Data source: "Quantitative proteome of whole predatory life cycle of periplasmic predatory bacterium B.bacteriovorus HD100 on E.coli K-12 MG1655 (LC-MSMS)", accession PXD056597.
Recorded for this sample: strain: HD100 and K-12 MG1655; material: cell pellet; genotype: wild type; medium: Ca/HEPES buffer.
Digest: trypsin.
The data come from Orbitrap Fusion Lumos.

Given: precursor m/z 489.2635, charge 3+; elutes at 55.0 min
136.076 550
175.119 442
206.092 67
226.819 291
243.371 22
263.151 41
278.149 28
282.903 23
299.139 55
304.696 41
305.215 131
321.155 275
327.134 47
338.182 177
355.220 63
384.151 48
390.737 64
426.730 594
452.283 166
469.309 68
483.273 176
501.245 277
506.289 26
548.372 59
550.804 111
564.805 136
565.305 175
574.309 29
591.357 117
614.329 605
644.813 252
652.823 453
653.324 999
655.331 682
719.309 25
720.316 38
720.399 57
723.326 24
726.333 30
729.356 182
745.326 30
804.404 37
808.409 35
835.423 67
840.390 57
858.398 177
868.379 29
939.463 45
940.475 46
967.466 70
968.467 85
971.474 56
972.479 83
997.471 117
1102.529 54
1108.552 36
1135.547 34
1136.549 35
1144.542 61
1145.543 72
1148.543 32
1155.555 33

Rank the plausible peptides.
[TMTpro]-FREDLYYR [secure, 99%]

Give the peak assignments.
| m/z | ion |
|---|---|
| 614.329 | y4 |
| 426.730 | b4 2+ |
| 136.076 | imm. Y |
| 175.119 | y1 |
| 501.245 | y3 |
| 321.155 | y2-NH3 |
| 729.356 | y5 |
| 858.398 | y6 |
| 338.182 | y2 |
| 483.273 | b5 2+ |
| 565.305 | b6 2+ M+1 |
| 452.283 | b1 |
| 564.805 | b6 2+ |
| 305.215 | whole tag |
| 591.357 | b2-NH3 |
| 997.471 | y7-NH3 |
| 835.423 | b4-NH3 |
| 720.399 | b3-NH3 |
| 840.390 | y6-H2O |
| 299.139 | int. YY-CO |
| 327.134 | int. YY |
| 304.696 | b2 2+ |

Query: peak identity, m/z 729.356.
The peak at m/z 729.356 belongs to y5, i.e. the last 5 residues (DLYYR), charge 1+.

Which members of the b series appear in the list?
b1, b2, b4, b5 and b6.